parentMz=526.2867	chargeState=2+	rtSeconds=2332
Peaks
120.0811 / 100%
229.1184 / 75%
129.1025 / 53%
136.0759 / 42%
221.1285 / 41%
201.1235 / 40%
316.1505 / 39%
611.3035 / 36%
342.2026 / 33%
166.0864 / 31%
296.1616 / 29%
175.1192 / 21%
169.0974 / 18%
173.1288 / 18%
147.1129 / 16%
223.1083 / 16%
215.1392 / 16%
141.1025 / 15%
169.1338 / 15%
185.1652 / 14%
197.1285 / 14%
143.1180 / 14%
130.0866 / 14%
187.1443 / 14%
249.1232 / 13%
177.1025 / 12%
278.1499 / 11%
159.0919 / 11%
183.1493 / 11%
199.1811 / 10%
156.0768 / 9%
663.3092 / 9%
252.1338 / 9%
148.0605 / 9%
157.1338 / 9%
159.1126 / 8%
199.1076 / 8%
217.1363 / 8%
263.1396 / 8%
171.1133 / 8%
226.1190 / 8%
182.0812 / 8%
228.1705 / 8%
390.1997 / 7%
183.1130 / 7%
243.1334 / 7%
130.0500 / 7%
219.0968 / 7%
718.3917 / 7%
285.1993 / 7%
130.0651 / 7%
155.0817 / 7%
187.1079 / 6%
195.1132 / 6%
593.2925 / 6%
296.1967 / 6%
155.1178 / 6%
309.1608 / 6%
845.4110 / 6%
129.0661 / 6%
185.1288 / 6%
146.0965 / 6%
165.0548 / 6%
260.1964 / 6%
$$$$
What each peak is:
- 130.0500: y1-H2O
- 148.0605: y1
- 201.1235: a2
- 219.0968: y2
- 229.1184: b2
- 278.1499: int PPT-H2O
- 296.1616: int PPT
- 316.1505: y3
- 342.2026: b3
- 593.2925: y6-H2O
- 611.3035: y6
Sequence: VELVPPTPAE [0.99]
Theoretical neutral mass: 1050.5597 Da
Error: -0.8 ppm
Matched intensity: 28%
Bond coverage: 6 of 9
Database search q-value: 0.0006
Peptide ends: one end was not made by the enzyme

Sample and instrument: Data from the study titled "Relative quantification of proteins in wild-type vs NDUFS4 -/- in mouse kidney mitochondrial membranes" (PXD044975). Sampled organism(s): Mus musculus. Conditions of this sample: material: kidney mitochondrial membranes; genotype: Ndufs4 knockout (-/-); health: Leigh syndrome model; time: age 4-5 weeks. The digestion used trypsin. The instrument was Q Exactive HF, and the fragmentation method was HCD.